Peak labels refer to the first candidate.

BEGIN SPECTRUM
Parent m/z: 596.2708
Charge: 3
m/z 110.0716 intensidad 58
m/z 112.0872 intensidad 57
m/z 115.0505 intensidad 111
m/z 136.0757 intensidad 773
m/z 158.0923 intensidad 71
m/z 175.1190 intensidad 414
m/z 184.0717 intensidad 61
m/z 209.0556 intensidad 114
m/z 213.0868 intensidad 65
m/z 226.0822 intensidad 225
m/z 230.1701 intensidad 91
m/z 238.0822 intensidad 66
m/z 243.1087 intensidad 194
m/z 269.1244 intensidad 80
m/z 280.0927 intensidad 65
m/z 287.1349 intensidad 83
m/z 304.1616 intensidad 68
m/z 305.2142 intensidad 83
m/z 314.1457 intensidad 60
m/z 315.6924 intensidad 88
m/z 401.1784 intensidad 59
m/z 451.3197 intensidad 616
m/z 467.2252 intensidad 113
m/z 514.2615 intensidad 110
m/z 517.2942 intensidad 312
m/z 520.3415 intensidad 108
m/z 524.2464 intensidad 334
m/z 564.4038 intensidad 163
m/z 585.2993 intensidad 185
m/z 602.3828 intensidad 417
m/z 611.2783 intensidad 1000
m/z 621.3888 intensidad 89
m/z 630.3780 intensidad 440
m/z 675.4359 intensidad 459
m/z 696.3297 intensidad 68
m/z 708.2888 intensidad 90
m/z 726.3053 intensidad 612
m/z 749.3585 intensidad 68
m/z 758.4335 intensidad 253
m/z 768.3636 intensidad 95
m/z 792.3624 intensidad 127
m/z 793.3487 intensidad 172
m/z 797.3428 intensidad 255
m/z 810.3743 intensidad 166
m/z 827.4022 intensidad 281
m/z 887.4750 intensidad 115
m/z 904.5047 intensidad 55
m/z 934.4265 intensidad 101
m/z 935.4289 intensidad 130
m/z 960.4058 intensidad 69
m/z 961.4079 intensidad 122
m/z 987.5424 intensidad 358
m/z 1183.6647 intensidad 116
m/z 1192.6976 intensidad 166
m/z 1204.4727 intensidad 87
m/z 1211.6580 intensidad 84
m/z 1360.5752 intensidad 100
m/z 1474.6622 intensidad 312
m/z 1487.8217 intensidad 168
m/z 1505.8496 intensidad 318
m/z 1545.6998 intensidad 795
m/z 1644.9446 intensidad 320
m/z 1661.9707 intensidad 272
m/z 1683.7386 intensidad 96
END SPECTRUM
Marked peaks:
  611.28 y5
  136.08 Imm-Y
  726.31 y6
  175.12 y1
  524.25 y4
  827.40 b7
  797.34 y7
  226.08 b2-NH3
  243.11 b2
  810.37 b7-NH3
  467.23 y3
  514.26 int. LRED
  1360.58 y11
  708.29 y6-H2O
  1204.47 y10
  287.13 y2-NH3
  158.09 y1-NH3
  960.41 y8
  304.16 y2
  314.15 b3
  401.18 int. RED
  112.09 Imm-R-NH3
Rank 1: NQALREDYADSGYER (near certain)
Mods: none; Formula: C74H111N23O29; Calculated monoisotopic mass: 1785.7918 Da; Precursor error: -0.7 ppm; Share of listed intensity explained: 40%; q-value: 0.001; Protein: Endonuclease domain-containing 1 protein (ENDOD1, A0A9F2R5K4); Protein positions: 127-141; Species: Python bivittatus

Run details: Sample organism: Python bivittatus. Conditions of this sample: material: heart ventricle tissue; mixed: pooled feeding timepoints (TMT multiplex). Peptides were generated by digestion with trypsin. Measurements were performed with Q Exactive HF-X as the instrument. These are deconvoluted peaks, so an ion of higher charge, the precursor included, can appear at its 1+ m/z.